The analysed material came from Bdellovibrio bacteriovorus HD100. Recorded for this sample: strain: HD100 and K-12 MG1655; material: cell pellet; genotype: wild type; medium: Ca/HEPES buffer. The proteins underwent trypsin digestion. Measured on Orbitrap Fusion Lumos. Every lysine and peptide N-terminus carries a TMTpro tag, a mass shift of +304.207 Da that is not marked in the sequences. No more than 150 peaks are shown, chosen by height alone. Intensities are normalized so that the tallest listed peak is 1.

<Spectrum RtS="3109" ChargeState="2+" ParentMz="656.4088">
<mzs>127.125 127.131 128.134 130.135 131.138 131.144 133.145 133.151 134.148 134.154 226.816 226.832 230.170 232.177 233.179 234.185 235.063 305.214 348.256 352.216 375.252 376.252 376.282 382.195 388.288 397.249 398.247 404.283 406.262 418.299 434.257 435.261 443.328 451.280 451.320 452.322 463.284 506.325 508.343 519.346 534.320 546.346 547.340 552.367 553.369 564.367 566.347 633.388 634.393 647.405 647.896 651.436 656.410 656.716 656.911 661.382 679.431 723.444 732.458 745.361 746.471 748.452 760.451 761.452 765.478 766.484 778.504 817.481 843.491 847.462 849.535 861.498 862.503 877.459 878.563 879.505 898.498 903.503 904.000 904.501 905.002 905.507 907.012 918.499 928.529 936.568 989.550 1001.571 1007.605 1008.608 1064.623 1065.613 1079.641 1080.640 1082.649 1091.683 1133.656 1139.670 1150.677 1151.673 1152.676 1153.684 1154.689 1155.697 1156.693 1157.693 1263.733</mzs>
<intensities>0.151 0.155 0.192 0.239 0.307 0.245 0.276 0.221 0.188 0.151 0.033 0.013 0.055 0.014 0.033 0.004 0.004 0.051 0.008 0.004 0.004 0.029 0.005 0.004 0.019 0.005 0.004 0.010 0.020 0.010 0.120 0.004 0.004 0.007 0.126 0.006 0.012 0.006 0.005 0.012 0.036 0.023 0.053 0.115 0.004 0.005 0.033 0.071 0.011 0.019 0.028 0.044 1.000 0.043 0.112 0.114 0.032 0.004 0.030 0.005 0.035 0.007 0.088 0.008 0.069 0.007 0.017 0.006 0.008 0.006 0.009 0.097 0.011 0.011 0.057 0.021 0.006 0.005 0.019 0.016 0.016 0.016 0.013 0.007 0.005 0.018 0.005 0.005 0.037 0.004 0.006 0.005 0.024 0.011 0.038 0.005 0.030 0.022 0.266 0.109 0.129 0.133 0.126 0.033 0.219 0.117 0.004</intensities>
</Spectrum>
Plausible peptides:
1. ASAVIDK (prob. 99%)
Elemental formula: C46[13C]14H104N10[15N]4O17; Calculated monoisotopic mass: 1310.8055 Da; Intensity explained: 61%; Backbone bonds with an ion: 6 of 6; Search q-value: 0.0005; From protein: Uncharacterized protein (Bd2302, Q6MKT1); Species: Bdellovibrio bacteriovorus; Measured neutral mass: 1310.803 Da; Order taken from the database: none
Labelled peaks:
  656.410 precursor++
  131.138 tag reporter
  133.145 tag reporter
  131.144 tag reporter
  130.135 tag reporter
  133.151 tag reporter
  128.134 tag reporter
  134.148 tag reporter
  127.131 tag reporter
  127.125 tag reporter
  134.154 tag reporter
  451.320 y1
  656.911 precursor++ iso1
  861.498 b6
  633.388 b4
  305.214 cleaved tag
  534.320 b3
  746.471 b5
  566.347 y2
  679.431 y3
  376.252 b1
  647.896 precursor-NH3++
  647.405 precursor-H2O++
  936.568 y6
  778.504 y4
  463.284 b2
  862.503 b6 iso1
  634.393 b4 iso1
  849.535 y5
  843.491 b6-H2O
  348.256 a1
  506.325 a3
  452.322 y1 iso1